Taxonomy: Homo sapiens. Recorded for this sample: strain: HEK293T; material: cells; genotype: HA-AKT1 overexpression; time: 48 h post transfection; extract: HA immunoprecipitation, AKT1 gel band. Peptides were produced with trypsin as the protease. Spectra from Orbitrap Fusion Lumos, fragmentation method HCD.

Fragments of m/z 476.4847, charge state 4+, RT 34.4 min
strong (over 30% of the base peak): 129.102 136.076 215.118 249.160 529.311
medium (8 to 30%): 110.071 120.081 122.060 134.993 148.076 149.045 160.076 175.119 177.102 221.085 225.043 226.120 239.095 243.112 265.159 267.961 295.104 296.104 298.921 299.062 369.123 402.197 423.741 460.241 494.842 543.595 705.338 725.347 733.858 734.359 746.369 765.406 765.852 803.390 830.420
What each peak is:
* 175.119 = y1
* 529.311 = y4
* 265.159 = y4²⁺
* 746.369 = y6
* 803.390 = y7
* 402.197 = y7²⁺
* 249.160 = a2
* 110.071 = imm H
* 136.076 = imm Y
Likeliest peptide: YIADK[Methyl]HNMLGGC[Carbamidomethyl]PKER
Chance of being right: 0.40
Could also be: -
Measured neutral mass: 1901.910 Da